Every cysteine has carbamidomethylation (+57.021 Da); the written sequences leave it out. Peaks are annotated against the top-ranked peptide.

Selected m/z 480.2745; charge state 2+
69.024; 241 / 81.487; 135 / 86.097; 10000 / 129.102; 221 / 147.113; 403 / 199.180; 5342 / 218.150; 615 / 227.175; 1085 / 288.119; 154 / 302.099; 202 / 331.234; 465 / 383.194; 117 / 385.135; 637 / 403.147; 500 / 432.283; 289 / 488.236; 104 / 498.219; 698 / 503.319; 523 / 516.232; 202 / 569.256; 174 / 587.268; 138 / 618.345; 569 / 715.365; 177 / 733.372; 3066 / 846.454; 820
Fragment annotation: 147.113 y1, 218.150 y2, 331.234 y3, 432.283 y4, 503.319 y5, 618.345 y6, 733.372 y7, 846.454 y8, 227.175 b2, 129.102 y1-H2O, 715.365 y7-H2O, 199.180 a2, 288.119 internal DAT, 302.099 internal DDA, 403.147 internal DDAT, 86.097 imm L/I
Proposed sequence: LLDDATLAK
Confidence in the match: 99%
Close rivals: none
Modifications: none
Calculated mass: 958.5335 Da
Precursor mass error: +1.0 ppm
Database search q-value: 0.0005
Observed mass: 958.534 Da
Order not shown by the fragments: none

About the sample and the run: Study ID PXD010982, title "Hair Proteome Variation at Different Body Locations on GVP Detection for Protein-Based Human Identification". Organism: Homo sapiens. The study examines how the hair proteome varies between body locations (head, arm, pubic) and whether this affects detection of genetically variant peptides used for protein-based human identification. Single one-inch hairs from three individuals, four replicate hairs per body location, were analysed by bottom-up proteomics, including one replicate set prepared by protein/DNA co-extraction. Conditions of this sample: material: hair. Enzyme used for proteolysis: trypsin. Instrument: Q Exactive (fragmentation by HCD).